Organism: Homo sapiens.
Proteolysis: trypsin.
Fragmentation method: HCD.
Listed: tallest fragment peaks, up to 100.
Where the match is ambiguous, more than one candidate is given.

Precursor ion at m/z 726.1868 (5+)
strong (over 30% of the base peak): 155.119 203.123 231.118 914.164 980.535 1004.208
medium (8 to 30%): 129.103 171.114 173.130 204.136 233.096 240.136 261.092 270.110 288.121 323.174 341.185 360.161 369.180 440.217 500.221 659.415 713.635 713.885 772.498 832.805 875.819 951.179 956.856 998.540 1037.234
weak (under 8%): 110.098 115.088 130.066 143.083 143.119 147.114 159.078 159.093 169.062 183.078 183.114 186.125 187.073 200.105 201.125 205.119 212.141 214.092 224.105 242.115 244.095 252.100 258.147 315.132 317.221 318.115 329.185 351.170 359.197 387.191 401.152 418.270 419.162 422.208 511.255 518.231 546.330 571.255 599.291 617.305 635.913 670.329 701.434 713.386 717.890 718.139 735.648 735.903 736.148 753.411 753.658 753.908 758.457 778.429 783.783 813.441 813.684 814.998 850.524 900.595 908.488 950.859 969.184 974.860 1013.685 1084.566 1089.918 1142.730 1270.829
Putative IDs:
1) VMEGTVAAQDEFYRSGWALNMKELKLLQTIGK, probability 0.99
Molecular formula: C162H260N42O48S2 | Error: +9.4 ppm | Cleavages seen: 25 of 31 | Residues whose order the peaks leave open: V1-M2, G4-T5, Y13-W17
Peak annotations:
- AA-CO internal, 115.088
- y1-H2O+, 129.103
- AA internal, 143.083
- VA-CO internal, 143.119
- y1+, 147.114
- GT internal, 159.078
- Imm-W, 159.093
- EG-H2O internal, 169.062
- VA internal, 171.114
- y2-H2O+, 186.125
- EG internal, 187.073
- AQ internal, 200.105
- y4-NH3++, 201.125
- a2+, 203.123
- y2+, 204.136
- b2+, 231.118
- ME-CO internal, 233.096
- KE-H2O internal, 240.136
- QD internal, 244.095
- KE internal, 258.147
- ME internal, 261.092
- EGT-H2O internal, 270.110
- EGT internal, 288.121
- AQD internal, 315.132
- y3+, 317.221
- MEG internal, 318.115
- GTVA internal, 329.185
- b3+, 360.161
- EGTV internal, 387.191
- y4+, 418.270
- MEGT internal, 419.162
- b5-H2O+, 500.221
- b5+, 518.231
- y5+, 546.330
- b6-H2O+, 599.291
- b6+, 617.305
- y11++, 635.913
- y6+, 659.415
- b7-H2O+, 670.329
- y12++, 701.434
- y13++, 758.457
- y7+, 772.498
- y20+++, 783.783
- y14++, 814.998
- y21+++, 832.805
- y15++, 850.524
- y22+++, 875.819
- y8+, 900.595
- y23+++, 914.164
- y24+++, 956.856
- y25+++, 980.535
- y26+++, 1004.208
- y9+, 1013.685
- y27+++, 1037.234
- y29+++, 1089.918
- y10+, 1142.730
- y11+, 1270.829